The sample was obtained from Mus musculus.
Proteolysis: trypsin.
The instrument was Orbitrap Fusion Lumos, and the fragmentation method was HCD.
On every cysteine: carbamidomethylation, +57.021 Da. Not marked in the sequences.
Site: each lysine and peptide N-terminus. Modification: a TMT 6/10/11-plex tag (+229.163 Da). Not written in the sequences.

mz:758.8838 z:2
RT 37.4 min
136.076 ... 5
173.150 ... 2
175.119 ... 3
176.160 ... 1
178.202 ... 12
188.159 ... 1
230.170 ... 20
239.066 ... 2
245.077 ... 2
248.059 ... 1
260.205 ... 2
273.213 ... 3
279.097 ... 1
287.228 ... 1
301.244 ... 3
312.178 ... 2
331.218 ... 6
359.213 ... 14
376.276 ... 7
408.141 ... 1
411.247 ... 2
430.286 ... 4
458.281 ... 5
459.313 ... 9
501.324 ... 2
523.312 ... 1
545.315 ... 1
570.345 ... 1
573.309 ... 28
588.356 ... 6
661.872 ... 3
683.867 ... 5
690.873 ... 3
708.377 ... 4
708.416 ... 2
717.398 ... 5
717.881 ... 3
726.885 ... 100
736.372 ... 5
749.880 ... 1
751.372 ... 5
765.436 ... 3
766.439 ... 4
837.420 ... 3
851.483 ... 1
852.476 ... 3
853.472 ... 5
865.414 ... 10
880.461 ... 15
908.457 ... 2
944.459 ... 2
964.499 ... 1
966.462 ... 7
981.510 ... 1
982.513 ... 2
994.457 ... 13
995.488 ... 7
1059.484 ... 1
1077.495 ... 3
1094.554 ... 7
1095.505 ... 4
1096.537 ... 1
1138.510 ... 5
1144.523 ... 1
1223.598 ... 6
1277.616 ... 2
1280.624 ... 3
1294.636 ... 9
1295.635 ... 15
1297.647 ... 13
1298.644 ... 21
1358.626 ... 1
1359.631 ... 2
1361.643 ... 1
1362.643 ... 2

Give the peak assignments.
136.08  imm Y
230.17  cleaved tag
331.22  a1
359.21  b1
376.28  y1
408.14  int. DYE
430.29  a2
458.28  b2
459.31  y2-CH4SO
523.31  y2
545.32  a3
573.31  b3
588.36  y3-CH4SO
708.38  a4
717.40  y4-CH4SO
726.89  precursor-CH4SO 2+
736.37  b4
749.88  precursor-H2O 2+
837.42  a5
865.41  b5
880.46  y5-CH4SO
944.46  y5
966.46  a6
994.46  b6
995.49  y6-CH4SO
1059.48  y6
1077.50  b7-CH4SO
1094.55  y7-CH4SO

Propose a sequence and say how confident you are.
1. EVDYEEM[+15.9949]K (0.99)

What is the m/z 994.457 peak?
m/z: 994.457 | Ion: b6 | Description: the first 6 residues (EVDYEE), charge 1+

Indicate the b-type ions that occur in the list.
b1, b2, b3, b4, b5 and b6.